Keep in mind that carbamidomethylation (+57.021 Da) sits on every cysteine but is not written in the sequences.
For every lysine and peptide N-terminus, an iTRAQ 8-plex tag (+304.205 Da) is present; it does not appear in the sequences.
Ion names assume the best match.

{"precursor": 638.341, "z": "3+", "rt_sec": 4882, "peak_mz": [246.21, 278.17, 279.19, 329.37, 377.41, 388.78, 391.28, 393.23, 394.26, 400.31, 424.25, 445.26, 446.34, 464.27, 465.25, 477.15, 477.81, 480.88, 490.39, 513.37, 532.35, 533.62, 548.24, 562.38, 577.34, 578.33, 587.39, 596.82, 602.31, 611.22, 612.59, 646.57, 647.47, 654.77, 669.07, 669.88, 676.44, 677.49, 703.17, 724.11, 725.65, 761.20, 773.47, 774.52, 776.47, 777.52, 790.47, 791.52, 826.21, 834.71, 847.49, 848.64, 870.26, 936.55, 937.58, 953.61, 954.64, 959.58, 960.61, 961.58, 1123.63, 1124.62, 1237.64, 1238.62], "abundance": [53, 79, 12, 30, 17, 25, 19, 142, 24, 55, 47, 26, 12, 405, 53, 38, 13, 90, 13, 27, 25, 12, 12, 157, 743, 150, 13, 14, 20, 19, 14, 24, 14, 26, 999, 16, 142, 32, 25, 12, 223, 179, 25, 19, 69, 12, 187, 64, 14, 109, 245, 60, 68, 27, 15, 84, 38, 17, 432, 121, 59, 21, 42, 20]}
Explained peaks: 246.21: y2, 393.23: y3, 464.27: y4, 577.34: y5, 676.44: y6, 790.47: y7, 953.61: y8, 477.15: y8++, 532.35: b3, 847.49: b6, 960.61: b7, 480.88: b7++, 1123.63: b8, 562.38: b8++, 1237.64: b9, 669.07: b10++, 725.65: b11++, 761.20: b12++, 834.71: b13++, 773.47: y7-NH3, 936.55: y8-NH3, 394.26: y3 iso1, 465.25: y4 iso1, 578.33: y5 iso1, 677.49: y6 iso1, 791.52: y7 iso1, 848.64: b6 iso1, 937.58: y8-NH3 iso1, 954.64: y8 iso1, 961.58: b7 iso1, 1124.62: b8 iso1, 1238.62: b9 iso1
Proposed sequence: GGLDEALYNVIAM[Oxidation]AR [very strong, 99%]
Modified residues: oxidation on M13
Intensity explained: 86%
Order taken from the database: G1-L3, D4-A6, A14-R15

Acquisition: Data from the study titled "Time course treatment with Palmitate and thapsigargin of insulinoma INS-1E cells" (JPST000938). The sample was taken from Rattus rattus. Sample details: material: INS-1E insulinoma cells; strain: INS-1E. Peptides were generated by digestion with trypsin. MS/MS on LTQ Orbitrap Velos, fragmentation by CID. Expect fragment mass errors of up to 0.5 m/z.